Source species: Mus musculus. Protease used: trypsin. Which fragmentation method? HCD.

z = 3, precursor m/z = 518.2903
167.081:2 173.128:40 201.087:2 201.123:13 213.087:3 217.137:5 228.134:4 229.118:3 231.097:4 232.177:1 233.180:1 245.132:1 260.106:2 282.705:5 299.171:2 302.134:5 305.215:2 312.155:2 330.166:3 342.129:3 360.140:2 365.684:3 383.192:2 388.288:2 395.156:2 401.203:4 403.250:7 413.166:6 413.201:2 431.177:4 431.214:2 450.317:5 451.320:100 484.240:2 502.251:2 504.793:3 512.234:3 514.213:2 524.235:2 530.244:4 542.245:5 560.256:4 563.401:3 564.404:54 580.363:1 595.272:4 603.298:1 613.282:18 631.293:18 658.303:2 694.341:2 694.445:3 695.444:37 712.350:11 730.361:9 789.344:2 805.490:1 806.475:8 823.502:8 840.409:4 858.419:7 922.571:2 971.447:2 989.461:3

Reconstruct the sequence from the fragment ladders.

Precursor at m/z 518.2903 and 3+, hence neutral mass 1551.849 Da.

y series read C-terminus first; origin at water plus a proton (19.018):
y1 451.320: +432.302 = K(+304.21)
y2 564.404: +113.084 = L/I
y3 695.444: +131.040 = M
y4 823.502: +128.058 = Q
y5 922.571: +99.069 = V
MH+ exceeds the last y ion by 630.29, corresponding to an open gap

Beginning at a proton (1.007), read the b ions from the N-terminus:
b2 201.123: +200.116 = possibly L/I + S, or T + V (order not shown)
b3 330.166: +129.043 = E
b4 431.214: +101.048 = T
b5 560.256: +129.042 = E
b6 631.293: +71.037 = A
b7 730.361: +99.068 = V
b8 858.419: +128.058 = Q
b9 989.461: +131.042 = M
MH+ - H2O - last b ion: 545.38 = possibly K(+304.21) + L/I (order not shown)

Result: (200.116 Da)ETEAVQMLK(tmtpro), incomplete where a mass is shown. Any L could be I.

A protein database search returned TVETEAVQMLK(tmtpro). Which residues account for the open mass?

200.116 = TV (calculated 200.116)
Whole peptide: calculated 1551.850 Da, measured 1551.849.

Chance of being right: 99%
Fragment assignments: {"173.128": "a(2)", "201.087": "internal-EA", "201.123": "b(2)", "213.087": "internal-ET-H2O", "217.137": "internal-ML-CO", "228.134": "internal-VQ", "229.118": "internal-VE", "231.097": "internal-ET", "245.132": "internal-ML", "260.106": "internal-QM", "282.705": "y(2) 2+", "299.171": "internal-AVQ", "302.134": "internal-TEA", "305.215": "intact tag", "312.155": "b(3)-H2O", "330.166": "b(3)", "342.129": "internal-ETE-H2O", "360.140": "internal-ETE", "401.203": "internal-TEAV", "413.201": "b(4)-H2O", "431.177": "internal-ETEA", "431.214": "b(4)", "451.320": "y(1)", "542.245": "b(5)-H2O", "560.256": "b(5)", "564.404": "y(2)", "603.298": "a(6)", "613.282": "b(6)-H2O", "631.293": "b(6)", "695.444": "y(3)", "712.350": "b(7)-H2O", "730.361": "b(7)", "805.490": "y(4)-H2O", "806.475": "y(4)-NH3", "823.502": "y(4)", "840.409": "b(8)-H2O", "858.419": "b(8)", "922.571": "y(5)", "971.447": "b(9)-H2O", "989.461": "b(9)"}